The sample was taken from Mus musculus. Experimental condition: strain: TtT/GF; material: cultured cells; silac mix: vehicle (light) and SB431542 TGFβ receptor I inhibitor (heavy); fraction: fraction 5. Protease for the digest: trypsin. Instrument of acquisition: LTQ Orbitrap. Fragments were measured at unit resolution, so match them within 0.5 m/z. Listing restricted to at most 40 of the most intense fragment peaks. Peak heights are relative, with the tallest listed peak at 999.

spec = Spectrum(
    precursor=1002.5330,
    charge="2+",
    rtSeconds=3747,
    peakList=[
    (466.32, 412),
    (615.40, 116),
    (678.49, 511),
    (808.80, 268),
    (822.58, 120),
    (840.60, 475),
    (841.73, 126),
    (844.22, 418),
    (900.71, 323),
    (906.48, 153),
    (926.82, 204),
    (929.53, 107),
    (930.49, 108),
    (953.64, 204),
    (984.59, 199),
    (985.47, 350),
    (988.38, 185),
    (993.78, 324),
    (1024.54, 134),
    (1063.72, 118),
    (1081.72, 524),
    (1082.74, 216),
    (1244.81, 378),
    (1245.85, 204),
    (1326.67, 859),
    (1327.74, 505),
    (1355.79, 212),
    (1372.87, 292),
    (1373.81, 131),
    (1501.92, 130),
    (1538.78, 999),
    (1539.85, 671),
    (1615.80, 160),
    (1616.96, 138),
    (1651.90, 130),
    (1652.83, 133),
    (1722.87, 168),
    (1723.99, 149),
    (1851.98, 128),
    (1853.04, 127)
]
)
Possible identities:
1) GFLANEQYGALR[Label:13C(6)]PDLAEK[Label:13C(6)] (0.99)
Calculated mass: 2003.0515 Da
Error: -0.0 ppm
Explained intensity: 91%
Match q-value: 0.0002
Order not shown by the fragments: G1-F2, P13-D14
Annotation:
466.32	y4
615.40	b6-17
678.49	y6
808.80	y14^2
822.58	y7-18
840.60	y7
841.73	y7+i
844.22	y15^2
900.71	y16^2
906.48	b8-17
926.82	b17^2
953.64	y8
993.78	precursor-18^2
1024.54	y9
1063.72	y10-18
1081.72	y10
1082.74	y10+i
1244.81	y11
1245.85	y11+i
1326.67	b12
1327.74	b12+i
1355.79	y12-17
1372.87	y12
1373.81	y12+i
1501.92	y13
1538.78	b14
1539.85	b14+i
1615.80	y14
1616.96	y14+i
1651.90	b15
1652.83	b15+i
1722.87	b16
1723.99	b16+i
1851.98	b17
1853.04	b17+i